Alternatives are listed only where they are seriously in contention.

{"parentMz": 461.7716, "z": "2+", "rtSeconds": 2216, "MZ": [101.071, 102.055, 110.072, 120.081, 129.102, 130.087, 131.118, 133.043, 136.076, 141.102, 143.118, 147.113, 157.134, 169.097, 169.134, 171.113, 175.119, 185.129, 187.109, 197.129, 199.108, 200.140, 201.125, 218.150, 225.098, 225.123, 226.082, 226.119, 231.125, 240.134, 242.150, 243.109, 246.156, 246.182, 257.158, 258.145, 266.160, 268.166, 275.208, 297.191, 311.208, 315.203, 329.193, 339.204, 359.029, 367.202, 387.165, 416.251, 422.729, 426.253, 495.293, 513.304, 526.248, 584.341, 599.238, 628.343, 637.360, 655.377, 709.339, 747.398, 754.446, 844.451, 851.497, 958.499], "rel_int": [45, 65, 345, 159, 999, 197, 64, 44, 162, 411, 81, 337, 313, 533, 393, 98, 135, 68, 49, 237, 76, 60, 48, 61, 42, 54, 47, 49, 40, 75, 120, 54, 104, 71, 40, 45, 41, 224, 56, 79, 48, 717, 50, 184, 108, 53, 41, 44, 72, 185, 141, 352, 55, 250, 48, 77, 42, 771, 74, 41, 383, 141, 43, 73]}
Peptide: APVAAPTPAK
Confidence: 99%
Other contenders: none
Mods: none
Monoisotopic mass: 921.5284 Da
Intensity explained: 71%
Bonds covered: 9 of 9
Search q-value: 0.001
Peptide ends: one end was not made by the enzyme
Order not shown by the fragments: none
Matched peaks:
ion	m/z
y1-H2O	129.102
y1-NH3	130.087
a2	141.102
int(VA-CO)	143.118
y1	147.113
b2	169.097
int(PV-CO)	169.134
int(VA)	171.113
int(PV)	197.129
int(PT)	199.108
y2-H2O	200.140
y2-NH3	201.125
y2	218.150
int(AAP)	240.134
int(VAA)	242.150
y5++	257.158
b3	268.166
y3-H2O	297.191
a4	311.208
y3	315.203
b4	339.204
y4	416.251
y9++	426.253
y5-H2O	495.293
y5	513.304
y6	584.341
y7	655.377
y8	754.446
y9	851.497

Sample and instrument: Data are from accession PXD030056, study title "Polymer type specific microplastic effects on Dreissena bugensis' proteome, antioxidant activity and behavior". In terms of species, the sample is from Dreissena rostriformis bugensis. Conditions of this sample: material: digestive gland. Digest: trypsin. Instrument: Q Exactive HF-X.